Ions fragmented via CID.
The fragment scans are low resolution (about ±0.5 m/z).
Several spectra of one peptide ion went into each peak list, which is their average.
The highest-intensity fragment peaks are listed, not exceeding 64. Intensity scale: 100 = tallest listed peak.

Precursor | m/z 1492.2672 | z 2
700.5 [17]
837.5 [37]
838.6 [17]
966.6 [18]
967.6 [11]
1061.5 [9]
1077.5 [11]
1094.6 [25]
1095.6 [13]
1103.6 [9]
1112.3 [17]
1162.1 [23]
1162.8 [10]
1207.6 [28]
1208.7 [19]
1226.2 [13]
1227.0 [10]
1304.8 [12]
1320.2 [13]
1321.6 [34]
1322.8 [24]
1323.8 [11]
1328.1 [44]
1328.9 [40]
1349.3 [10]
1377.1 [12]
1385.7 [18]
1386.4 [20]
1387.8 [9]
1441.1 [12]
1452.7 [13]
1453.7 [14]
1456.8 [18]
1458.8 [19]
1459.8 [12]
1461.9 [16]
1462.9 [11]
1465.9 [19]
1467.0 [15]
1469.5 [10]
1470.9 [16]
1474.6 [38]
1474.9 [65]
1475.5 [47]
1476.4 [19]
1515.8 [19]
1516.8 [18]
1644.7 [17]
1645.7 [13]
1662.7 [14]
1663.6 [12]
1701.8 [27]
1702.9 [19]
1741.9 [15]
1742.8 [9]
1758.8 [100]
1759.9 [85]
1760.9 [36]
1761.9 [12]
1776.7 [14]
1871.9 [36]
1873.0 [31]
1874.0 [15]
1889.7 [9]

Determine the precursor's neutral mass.
2982.520 Da, from (m/z − 1.00728) × 2.

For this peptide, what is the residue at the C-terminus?
Arginine [R].

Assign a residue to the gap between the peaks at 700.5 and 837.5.
Between the peaks lies a gap of 137.0, matching histidine (H), for which the residue mass is 137.1.

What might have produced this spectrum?
LTNGFEVTSYIGGEGHNLQEHSVILIR [almost certain]

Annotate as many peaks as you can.
700.5 -> y6 | 837.5 -> y7 | 838.6 -> y7 iso1 | 966.6 -> y8 | 967.6 -> y8 iso1 | 1061.5 -> y19^2 | 1077.5 -> y9-NH3 | 1094.6 -> y9 | 1095.6 -> y9 iso1 | 1112.3 -> b10 | 1207.6 -> y10 or b11-H2O | 1226.2 -> y22^2 | 1321.6 -> y11 | 1328.1 -> y24^2 | 1458.8 -> y12 | 1459.8 -> y12 iso1 | 1515.8 -> y13 | 1516.8 -> y13 iso1 | 1644.7 -> y14 or b16-H2O | 1662.7 -> b16 | 1663.6 -> b16 iso1 | 1701.8 -> y15 | 1702.9 -> y15 iso1 | 1741.9 -> y16-NH3 | 1742.8 -> y16-NH3 iso1 | 1758.8 -> y16 | 1759.9 -> y16 iso1 | 1776.7 -> b17 | 1871.9 -> y17 | 1873.0 -> y17 iso1 | 1889.7 -> b18

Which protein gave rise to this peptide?
Small ribosomal subunit protein uS12 (rpsL, P0A7S3), residues 57 to 83.

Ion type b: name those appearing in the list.
b10, b16, b17 and b18.